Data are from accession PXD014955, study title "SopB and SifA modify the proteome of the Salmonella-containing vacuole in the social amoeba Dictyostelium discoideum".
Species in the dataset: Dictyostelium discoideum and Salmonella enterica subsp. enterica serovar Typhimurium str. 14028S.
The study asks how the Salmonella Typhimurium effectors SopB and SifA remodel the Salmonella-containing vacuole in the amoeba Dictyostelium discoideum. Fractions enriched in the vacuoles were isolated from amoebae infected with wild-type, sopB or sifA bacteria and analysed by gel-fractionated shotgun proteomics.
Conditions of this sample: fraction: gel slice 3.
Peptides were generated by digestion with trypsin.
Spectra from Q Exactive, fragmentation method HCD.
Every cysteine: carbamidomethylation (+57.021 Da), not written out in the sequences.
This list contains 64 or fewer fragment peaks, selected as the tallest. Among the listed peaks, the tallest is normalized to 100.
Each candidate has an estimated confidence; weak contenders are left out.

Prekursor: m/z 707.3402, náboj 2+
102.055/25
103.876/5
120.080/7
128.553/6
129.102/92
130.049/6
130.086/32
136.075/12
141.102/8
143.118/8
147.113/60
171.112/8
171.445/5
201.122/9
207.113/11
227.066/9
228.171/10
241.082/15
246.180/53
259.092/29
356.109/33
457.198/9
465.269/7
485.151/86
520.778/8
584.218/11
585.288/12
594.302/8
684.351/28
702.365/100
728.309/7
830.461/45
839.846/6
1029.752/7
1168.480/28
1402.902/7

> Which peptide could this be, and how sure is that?
[Gln->pyro-Glu]-QDEEVKPTEEVK
Confidence: 99%

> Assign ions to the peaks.
* 702.365 = y6
* 129.102 = y1-18
* 485.151 = b4
* 147.113 = y1
* 246.180 = y2
* 830.461 = y7
* 356.109 = b3
* 130.086 = y1-17
* 259.092 = internal-EE
* 684.351 = y6-18
* 102.055 = imm(E)
* 241.082 = internal-EE-18
* 584.218 = b5
* 228.171 = y2-18
* 227.066 = b2
* 520.778 = y9-18(2+)
* 465.269 = y8(2+)

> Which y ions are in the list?
y1, y2, y6, y7 and y8.

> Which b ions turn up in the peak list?
b2, b3, b4 and b5.

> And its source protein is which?
Hemerythrin-like domain-containing protein (DDB_G0269048, Q55F29, Dictyostelium discoideum), residues 109 to 120.